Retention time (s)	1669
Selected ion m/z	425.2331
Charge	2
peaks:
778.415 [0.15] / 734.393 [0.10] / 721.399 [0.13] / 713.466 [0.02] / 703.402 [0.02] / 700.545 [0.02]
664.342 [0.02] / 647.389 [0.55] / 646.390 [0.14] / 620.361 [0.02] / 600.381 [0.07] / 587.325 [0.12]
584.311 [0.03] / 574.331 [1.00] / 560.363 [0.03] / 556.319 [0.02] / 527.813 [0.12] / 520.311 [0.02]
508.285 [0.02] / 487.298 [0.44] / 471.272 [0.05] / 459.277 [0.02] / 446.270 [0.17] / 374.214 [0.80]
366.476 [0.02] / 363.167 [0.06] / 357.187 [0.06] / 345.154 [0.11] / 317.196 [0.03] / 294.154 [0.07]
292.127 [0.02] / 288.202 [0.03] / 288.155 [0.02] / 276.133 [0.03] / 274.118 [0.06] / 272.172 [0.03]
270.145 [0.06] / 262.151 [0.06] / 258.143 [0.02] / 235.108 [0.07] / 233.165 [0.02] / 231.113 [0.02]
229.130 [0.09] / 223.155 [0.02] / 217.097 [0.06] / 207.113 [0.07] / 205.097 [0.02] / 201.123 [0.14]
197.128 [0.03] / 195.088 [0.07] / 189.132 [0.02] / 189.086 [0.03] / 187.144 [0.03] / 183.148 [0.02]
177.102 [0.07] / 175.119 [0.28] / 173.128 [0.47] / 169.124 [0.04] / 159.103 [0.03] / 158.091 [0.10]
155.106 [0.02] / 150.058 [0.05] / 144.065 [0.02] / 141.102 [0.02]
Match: AGFSIGAAR
Posterior probability: 99%
Modified residues: none | Elemental formula: C37H60N12O11 | Calculated monoisotopic mass: 848.4505 Da | Mass error: +1.4 ppm | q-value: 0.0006 | Observed mass: 848.452 Da | Specificity: one end was not made by the enzyme | Stretches of unproven order: none
Annotation:
- 175.119: y1
- 317.196: y3
- 374.214: y4
- 487.298: y5
- 574.331: y6
- 721.399: y7
- 778.415: y8
- 276.133: b3
- 363.167: b4
- 158.091: y1-NH3
- 229.130: y2-NH3
- 357.187: y4-NH3
- 556.319: y6-H2O
- 345.154: b4-H2O
- 173.128: int SI-CO
- 177.102: int GF-CO
- 201.123: int SI
- 205.097: int GF
- 207.113: int FS-CO
- 217.097: int FS-H2O
- 235.108: int FS
- 258.143: int SIG
- 274.118: int GFS-H2O
- 292.127: int GFS

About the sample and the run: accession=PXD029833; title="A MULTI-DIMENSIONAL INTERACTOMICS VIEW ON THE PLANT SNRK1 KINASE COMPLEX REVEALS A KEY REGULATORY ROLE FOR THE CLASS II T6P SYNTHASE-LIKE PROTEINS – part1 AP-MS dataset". Sample from Arabidopsis thaliana. Digestion of the proteins employed trypsin.